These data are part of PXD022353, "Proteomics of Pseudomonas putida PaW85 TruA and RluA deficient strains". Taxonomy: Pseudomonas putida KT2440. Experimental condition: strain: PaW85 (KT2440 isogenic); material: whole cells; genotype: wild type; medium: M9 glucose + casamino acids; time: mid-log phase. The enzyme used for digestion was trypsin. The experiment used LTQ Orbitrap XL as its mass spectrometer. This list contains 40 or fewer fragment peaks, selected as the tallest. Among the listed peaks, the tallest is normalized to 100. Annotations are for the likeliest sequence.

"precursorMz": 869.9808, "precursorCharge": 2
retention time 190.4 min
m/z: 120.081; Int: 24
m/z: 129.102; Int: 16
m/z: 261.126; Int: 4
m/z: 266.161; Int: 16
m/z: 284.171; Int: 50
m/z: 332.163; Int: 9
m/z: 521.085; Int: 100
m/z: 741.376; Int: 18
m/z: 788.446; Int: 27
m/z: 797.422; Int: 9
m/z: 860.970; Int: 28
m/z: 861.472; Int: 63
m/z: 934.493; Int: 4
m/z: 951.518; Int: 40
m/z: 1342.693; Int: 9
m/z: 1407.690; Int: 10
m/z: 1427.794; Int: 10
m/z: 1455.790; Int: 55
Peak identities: {"y2": 284.171, "y6": 788.446, "b6": 741.376, "b8": 951.518, "b11": 1342.693, "b12": 1455.790, "y1-H2O": 129.102, "y2-H2O": 266.161, "b8-NH3": 934.493, "a12": 1427.794, "parent-H2O++": 860.970, "parent-NH3++": 861.472, "F immonium": 120.081}
Candidate sequences:
1. QRNWGVPIPFFLHK (90%)
Modified residues: none | Formula: C85H123N23O17 | Error: +0.2 ppm | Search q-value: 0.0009 | Organism: Pseudomonas putida | Observed mass: 1737.947 Da | Residues the ladder does not order: Q1-V6, P7-I8, P9-F11, H13-K14